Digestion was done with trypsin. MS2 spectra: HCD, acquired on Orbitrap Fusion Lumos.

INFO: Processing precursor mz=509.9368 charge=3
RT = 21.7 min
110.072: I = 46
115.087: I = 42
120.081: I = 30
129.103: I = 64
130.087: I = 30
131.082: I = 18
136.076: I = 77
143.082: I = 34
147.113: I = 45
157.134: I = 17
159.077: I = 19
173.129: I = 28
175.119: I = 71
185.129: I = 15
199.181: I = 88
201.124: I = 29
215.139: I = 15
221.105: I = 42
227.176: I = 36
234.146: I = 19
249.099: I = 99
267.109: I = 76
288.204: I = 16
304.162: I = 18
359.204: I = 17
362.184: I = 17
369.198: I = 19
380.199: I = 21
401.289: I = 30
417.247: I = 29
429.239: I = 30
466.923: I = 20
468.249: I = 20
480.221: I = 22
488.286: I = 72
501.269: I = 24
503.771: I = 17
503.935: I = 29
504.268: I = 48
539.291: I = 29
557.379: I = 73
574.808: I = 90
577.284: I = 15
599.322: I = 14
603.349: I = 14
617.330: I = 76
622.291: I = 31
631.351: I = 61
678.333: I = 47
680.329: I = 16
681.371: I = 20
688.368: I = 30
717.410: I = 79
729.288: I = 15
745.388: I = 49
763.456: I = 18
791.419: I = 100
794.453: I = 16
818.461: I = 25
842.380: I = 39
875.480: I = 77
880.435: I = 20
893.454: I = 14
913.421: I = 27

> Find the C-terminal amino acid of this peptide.
K, that is, lysine.

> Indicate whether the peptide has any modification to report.
No modification to report.

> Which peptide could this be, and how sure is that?
EHIAALGRPDFSSK
Est. probability: 0.99

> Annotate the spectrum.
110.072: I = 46 immonium H
115.087: I = 42 ?
120.081: I = 30 immonium F
129.103: I = 64 y1-18
130.087: I = 30 y1-17
131.082: I = 18 ?
136.076: I = 77 ?
143.082: I = 34 ?
147.113: I = 45 y1
157.134: I = 17 ?
159.077: I = 19 ?
173.129: I = 28 ?
175.119: I = 71 ?
185.129: I = 15 ?
199.181: I = 88 ?
201.124: I = 29 ?
215.139: I = 15 ?
221.105: I = 42 ?
227.176: I = 36 ?
234.146: I = 19 y2
249.099: I = 99 b2-18
267.109: I = 76 b2
288.204: I = 16 ?
304.162: I = 18 ?
359.204: I = 17 ?
362.184: I = 17 b3-18
369.198: I = 19 ?
380.199: I = 21 b3
401.289: I = 30 ?
417.247: I = 29 ?
429.239: I = 30 ?
466.923: I = 20 y13^3+
468.249: I = 20 y4
480.221: I = 22 ?
488.286: I = 72 ?
501.269: I = 24 ?
503.771: I = 17 y9^2+
503.935: I = 29 precursor-18^3+
504.268: I = 48 precursor-17^3+
539.291: I = 29 y10^2+
557.379: I = 73 ?
574.808: I = 90 y11^2+
577.284: I = 15 ?
599.322: I = 14 ?
603.349: I = 14 ?
617.330: I = 76 ?
622.291: I = 31 ?
631.351: I = 61 y12^2+
678.333: I = 47 ?
680.329: I = 16 y6
681.371: I = 20 ?
688.368: I = 30 ?
717.410: I = 79 ?
729.288: I = 15 ?
745.388: I = 49 ?
763.456: I = 18 ?
791.419: I = 100 ?
794.453: I = 16 ?
818.461: I = 25 ?
842.380: I = 39 ?
875.480: I = 77 ?
880.435: I = 20 ?
893.454: I = 14 y8
913.421: I = 27 ?